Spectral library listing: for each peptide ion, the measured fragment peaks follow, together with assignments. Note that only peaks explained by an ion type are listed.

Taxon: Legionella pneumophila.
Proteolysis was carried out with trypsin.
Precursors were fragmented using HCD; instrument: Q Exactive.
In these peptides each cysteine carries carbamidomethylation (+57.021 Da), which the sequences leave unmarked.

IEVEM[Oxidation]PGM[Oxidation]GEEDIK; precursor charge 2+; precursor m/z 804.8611
129.10 6 y1-18
130.09 5 y1-17
147.11 14 y1
201.12 5 EV-28 internal
215.14 27 a2
229.12 15 EV internal
243.13 82 b2
259.07 7 EM[Oxidation]-18 internal
260.20 18 y2
277.09 20 EM[Oxidation] internal
342.20 17 b3
358.14 7 VEM[Oxidation]-18 internal
358.16 7 EVE internal
376.15 16 VEM[Oxidation] internal
471.24 13 b4
496.22 10 y9^2+
504.27 6 y4
505.20 6 EVEM[Oxidation] internal
537.74 6 y10-64^2+
554.28 6 b5-64
569.74 10 y10^2+
618.28 7 b5
690.33 12 y6
772.86 7 precursor-64^2+
894.39 9 y8
927.44 41 y9-64
973.43 5 y9-18
991.44 100 y9
1074.48 10 y10-64
1138.48 14 y10
1203.52 8 y11-64
1267.52 8 y11
1302.59 5 y12-64
1366.59 6 y12
Match confidence: very strong

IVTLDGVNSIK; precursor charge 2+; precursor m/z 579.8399
129.10 10 y1-18
130.09 3 y1-17
147.11 9 y1
173.13 4 VT-28 internal
185.16 100 a2
187.14 51 TL-28 internal
197.13 4 TL-18 internal
201.12 8 VT internal
213.16 45 b2
215.14 41 TL internal
296.20 10 b3-18
314.21 10 b3
330.17 3 TLD internal
347.23 5 y3
461.27 11 y4
514.29 5 y10-18^2+
617.36 25 y6
732.39 39 y7
845.47 18 y8
928.51 4 y9-18
946.52 85 y9
1045.59 8 y10
Match confidence: very strong